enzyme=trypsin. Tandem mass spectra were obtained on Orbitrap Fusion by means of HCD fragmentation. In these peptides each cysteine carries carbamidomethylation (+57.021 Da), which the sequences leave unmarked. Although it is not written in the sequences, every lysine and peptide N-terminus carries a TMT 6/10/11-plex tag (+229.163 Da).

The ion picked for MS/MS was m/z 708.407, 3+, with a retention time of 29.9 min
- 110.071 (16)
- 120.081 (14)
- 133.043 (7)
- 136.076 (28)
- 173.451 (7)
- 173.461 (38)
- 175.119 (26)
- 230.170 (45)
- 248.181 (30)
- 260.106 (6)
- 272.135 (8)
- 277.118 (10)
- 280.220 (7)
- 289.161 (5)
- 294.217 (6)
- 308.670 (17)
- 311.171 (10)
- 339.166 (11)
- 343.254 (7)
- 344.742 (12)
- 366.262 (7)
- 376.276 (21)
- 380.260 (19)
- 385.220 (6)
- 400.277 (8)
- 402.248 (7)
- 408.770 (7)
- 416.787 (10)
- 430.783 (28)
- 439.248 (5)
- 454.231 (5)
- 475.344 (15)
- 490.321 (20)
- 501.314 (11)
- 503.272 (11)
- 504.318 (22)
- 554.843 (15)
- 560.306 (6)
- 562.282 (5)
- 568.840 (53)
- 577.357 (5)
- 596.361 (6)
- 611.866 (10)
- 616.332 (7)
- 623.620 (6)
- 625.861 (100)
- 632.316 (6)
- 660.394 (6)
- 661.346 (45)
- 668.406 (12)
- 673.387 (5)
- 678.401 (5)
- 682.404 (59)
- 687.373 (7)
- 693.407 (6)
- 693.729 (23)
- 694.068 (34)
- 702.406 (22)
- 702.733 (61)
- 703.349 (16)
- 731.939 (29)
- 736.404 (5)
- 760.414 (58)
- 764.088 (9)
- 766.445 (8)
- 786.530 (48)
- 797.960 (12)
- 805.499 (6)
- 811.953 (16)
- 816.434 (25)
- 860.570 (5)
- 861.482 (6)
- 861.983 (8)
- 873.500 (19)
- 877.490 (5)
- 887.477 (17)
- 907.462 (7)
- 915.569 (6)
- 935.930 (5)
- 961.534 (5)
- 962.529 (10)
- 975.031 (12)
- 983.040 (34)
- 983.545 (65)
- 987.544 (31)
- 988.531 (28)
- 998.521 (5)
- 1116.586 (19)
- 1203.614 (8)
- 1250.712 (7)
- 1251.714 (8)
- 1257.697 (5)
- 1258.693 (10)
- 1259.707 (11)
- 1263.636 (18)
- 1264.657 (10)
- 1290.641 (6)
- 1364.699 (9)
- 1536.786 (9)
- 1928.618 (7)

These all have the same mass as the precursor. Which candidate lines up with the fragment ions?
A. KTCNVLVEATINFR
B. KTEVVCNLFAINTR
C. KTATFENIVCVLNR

C
Ion types: b and y; matched: 5 for A, 5 for B and 24 for C.

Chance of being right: 99%
Annotated peaks: immonium F = 120.08, immonium C(cam) = 133.04, y1 = 175.12, intact tag = 230.17, internal VC = 260.11, y2-NH3 = 272.14, internal FE = 277.12, y2 = 289.16, b1(2+) = 294.22, b2(2+) = 344.74, b3(2+) = 380.26, y3-NH3 = 385.22, y3 = 402.25, b4(2+) = 430.78, y4 = 501.31, b5(2+) = 504.32, b6(2+) = 568.84, b7(2+) = 625.86, y5 = 661.35, b8(2+) = 682.40, parent-H2O(3+) = 702.41, parent-NH3(3+) = 702.73, b9(2+) = 731.94, y6 = 760.41, b10(2+) = 811.95, b4 = 860.57, b11(2+) = 861.48, b11(2+) M+1 = 861.98, y7 = 873.50, y8 = 987.54, y9 = 1116.59, b7 = 1250.71, b7 M+1 = 1251.71, y11 = 1364.70, y13 = 1536.79